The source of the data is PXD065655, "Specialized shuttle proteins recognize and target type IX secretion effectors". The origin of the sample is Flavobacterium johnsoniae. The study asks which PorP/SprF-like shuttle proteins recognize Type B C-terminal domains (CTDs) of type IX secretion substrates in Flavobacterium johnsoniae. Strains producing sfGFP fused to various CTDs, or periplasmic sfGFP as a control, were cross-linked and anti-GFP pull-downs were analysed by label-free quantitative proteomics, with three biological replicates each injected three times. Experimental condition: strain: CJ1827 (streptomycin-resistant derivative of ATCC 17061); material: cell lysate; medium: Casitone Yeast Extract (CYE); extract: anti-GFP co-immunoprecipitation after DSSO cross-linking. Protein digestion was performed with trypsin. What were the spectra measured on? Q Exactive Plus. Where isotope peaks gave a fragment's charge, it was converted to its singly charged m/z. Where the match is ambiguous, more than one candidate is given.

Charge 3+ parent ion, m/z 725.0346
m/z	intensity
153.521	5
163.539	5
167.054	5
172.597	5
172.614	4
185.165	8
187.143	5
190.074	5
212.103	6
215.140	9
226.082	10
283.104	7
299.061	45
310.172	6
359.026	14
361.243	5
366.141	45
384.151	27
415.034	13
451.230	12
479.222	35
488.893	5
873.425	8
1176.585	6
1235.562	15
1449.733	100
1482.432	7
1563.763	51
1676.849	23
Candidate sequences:
* AN[Ammonia-loss]GGTLINPNTQDTRFELTK: 40%
* none of these: 60%
Neutral mass: 2172.082 Da
What each peak is: 172.614 (y3-17^2+) | 187.143 (int(TL-28)) | 212.103 (int(NP)) | 215.140 (int(TL)) | 226.082 (b3) | 283.104 (b4) | 310.172 (y5-18^2+) | 361.243 (y3) | 366.141 (b5-18) | 384.151 (b5) | 479.222 (b6-18) | 1449.733 (y12) | 1563.763 (y13) | 1676.849 (y14)